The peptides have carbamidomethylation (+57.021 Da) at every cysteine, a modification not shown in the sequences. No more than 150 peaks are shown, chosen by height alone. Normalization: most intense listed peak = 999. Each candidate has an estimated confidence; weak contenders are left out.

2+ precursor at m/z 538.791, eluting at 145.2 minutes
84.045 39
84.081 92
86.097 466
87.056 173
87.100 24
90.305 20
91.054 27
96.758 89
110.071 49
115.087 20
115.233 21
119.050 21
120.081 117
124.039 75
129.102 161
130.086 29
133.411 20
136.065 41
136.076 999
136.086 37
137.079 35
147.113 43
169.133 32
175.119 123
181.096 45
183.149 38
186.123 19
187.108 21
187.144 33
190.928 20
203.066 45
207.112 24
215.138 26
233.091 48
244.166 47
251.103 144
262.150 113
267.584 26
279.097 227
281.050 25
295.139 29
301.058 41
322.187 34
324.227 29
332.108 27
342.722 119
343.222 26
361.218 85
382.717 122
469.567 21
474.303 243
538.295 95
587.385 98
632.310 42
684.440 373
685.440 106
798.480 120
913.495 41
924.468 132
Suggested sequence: YDNPILVSR
Assignment confidence: 99%
PTMs: none; From protein: Axonemal dynein light chain p33 (TRIADDRAFT_27491, B3S206); Residues: 11-19; Precursor neutral mass: 1075.567 Da
Labelled peaks: 86.097 -> imm L/I | 87.056 -> imm N | 87.100 -> imm L/I M+1 | 136.076 -> imm Y | 137.079 -> imm Y M+1 | 175.119 -> y(1)+ | 187.108 -> VS internal | 251.103 -> a(2)+ | 262.150 -> y(2)+ | 279.097 -> b(2)+ | 324.227 -> PIL internal | 342.722 -> y(6)++ | 343.222 -> y(6)++ M+1 | 361.218 -> y(3)+ | 474.303 -> y(4)+ | 587.385 -> y(5)+ | 684.440 -> y(6)+ | 685.440 -> y(6)+ M+1 | 798.480 -> y(7)+

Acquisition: Taxonomy: Trichoplax sp. H2. Conditions of this sample: material: whole animals. Protein digestion was performed with trypsin. Note that the data were acquired on Q Exactive with HCD fragmentation.